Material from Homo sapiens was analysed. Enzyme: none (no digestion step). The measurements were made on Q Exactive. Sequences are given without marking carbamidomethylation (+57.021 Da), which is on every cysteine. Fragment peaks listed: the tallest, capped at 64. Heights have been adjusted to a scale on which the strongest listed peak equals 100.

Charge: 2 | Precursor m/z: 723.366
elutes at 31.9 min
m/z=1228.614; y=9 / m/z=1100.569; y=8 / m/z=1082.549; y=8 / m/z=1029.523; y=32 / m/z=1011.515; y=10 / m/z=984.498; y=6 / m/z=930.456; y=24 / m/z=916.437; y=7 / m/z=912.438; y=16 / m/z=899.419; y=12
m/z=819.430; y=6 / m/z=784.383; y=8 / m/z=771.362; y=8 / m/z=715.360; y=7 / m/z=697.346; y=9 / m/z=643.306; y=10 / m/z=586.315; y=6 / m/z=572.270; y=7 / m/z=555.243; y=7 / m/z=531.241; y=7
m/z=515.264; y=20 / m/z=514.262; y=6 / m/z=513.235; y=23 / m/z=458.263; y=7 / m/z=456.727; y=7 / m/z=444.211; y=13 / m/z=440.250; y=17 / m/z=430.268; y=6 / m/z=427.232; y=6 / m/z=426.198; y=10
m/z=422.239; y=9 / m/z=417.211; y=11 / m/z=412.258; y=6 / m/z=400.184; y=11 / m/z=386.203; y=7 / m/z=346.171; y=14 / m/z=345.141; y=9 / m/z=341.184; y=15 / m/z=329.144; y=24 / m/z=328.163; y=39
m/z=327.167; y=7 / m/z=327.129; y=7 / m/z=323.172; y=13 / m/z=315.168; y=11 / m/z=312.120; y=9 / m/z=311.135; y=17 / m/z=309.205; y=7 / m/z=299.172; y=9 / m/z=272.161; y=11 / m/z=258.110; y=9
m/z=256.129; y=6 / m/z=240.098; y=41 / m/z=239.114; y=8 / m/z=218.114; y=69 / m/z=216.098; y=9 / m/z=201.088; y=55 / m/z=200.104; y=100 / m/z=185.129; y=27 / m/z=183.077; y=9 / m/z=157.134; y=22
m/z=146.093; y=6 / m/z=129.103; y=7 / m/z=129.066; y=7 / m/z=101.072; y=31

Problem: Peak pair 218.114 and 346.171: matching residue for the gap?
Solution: The step is 128.057; glutamine (Q) has residue mass 128.059 and matches it.

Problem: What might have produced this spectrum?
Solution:
- ALSSVQESQVAQQA	99%

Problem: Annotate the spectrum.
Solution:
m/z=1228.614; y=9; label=b12 / m/z=1100.569; y=8; label=b11 / m/z=1082.549; y=8; label=b11-H2O / m/z=1029.523; y=32; label=b10 / m/z=1011.515; y=10; label=b10-H2O / m/z=984.498; y=6; label=unknown / m/z=930.456; y=24; label=b9 / m/z=916.437; y=7; label=unknown / m/z=912.438; y=16; label=b9-H2O / m/z=899.419; y=12; label=unknown
m/z=819.430; y=6; label=unknown / m/z=784.383; y=8; label=b8-H2O / m/z=771.362; y=8; label=unknown / m/z=715.360; y=7; label=b7 / m/z=697.346; y=9; label=b7-H2O / m/z=643.306; y=10; label=unknown / m/z=586.315; y=6; label=b6 / m/z=572.270; y=7; label=unknown / m/z=555.243; y=7; label=unknown / m/z=531.241; y=7; label=unknown
m/z=515.264; y=20; label=unknown / m/z=514.262; y=6; label=unknown / m/z=513.235; y=23; label=unknown / m/z=458.263; y=7; label=b5 / m/z=456.727; y=7; label=unknown / m/z=444.211; y=13; label=SVQE internal / m/z=440.250; y=17; label=b5-H2O / m/z=430.268; y=6; label=a5 / m/z=427.232; y=6; label=QVAQ internal / m/z=426.198; y=10; label=unknown
m/z=422.239; y=9; label=unknown / m/z=417.211; y=11; label=y4 / m/z=412.258; y=6; label=unknown / m/z=400.184; y=11; label=y4-NH3 / m/z=386.203; y=7; label=SQVA internal / m/z=346.171; y=14; label=y3 / m/z=345.141; y=9; label=QES internal / m/z=341.184; y=15; label=b4-H2O / m/z=329.144; y=24; label=y3-NH3 / m/z=328.163; y=39; label=y3-H2O
m/z=327.167; y=7; label=unknown / m/z=327.129; y=7; label=QES-H2O internal / m/z=323.172; y=13; label=unknown / m/z=315.168; y=11; label=SVQ internal / m/z=312.120; y=9; label=unknown / m/z=311.135; y=17; label=unknown / m/z=309.205; y=7; label=unknown / m/z=299.172; y=9; label=QVA internal / m/z=272.161; y=11; label=b3 / m/z=258.110; y=9; label=QE internal
m/z=256.129; y=6; label=unknown / m/z=240.098; y=41; label=QE-H2O internal / m/z=239.114; y=8; label=unknown / m/z=218.114; y=69; label=y2 / m/z=216.098; y=9; label=SQ internal / m/z=201.088; y=55; label=y2-NH3 / m/z=200.104; y=100; label=y2-H2O / m/z=185.129; y=27; label=b2 / m/z=183.077; y=9; label=unknown / m/z=157.134; y=22; label=a2
m/z=146.093; y=6; label=unknown / m/z=129.103; y=7; label=unknown / m/z=129.066; y=7; label=unknown / m/z=101.072; y=31; label=Q immonium

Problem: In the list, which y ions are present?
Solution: y2, y3 and y4.

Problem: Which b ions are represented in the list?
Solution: b2, b3, b5, b6, b7, b9, b10, b11 and b12.